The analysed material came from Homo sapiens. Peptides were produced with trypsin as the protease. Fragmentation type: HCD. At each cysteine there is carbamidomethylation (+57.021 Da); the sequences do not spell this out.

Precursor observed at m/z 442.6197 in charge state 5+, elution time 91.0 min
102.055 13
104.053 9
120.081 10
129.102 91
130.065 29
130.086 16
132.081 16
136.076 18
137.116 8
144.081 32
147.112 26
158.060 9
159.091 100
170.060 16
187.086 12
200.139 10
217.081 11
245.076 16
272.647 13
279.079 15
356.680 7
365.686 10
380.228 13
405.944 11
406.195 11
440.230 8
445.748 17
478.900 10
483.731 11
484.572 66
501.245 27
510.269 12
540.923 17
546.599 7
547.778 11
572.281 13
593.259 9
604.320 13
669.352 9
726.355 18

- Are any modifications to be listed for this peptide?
  Yes - deamidation on N7.

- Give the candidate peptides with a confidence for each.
  AKWDAWN(+0.98)ELKGTSKEDAMK [near certain]

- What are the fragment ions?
  102.055 is imm. E; 104.053 is imm. M; 129.102 is y1-H2O; 130.086 is y1-NH3; 147.112 is y1; 159.091 is imm. W; 200.139 is b2; 217.081 is internal N(+0.98)E-CO; 245.076 is internal N(+0.98)E; 483.731 is y9++; 484.572 is y13+++; 501.245 is b4; 546.599 is y14+++; 547.778 is y10++; 572.281 is b5; 593.259 is y5; 604.320 is y11++; 726.355 is y13++

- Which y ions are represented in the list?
  y1, y5, y9, y10, y11, y13 and y14.

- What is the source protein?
  Acyl-CoA-binding protein (DBI, P07108), residues 54 to 72.

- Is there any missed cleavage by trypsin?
  Missed cleavage count: 3; located after K2, K10 and K14.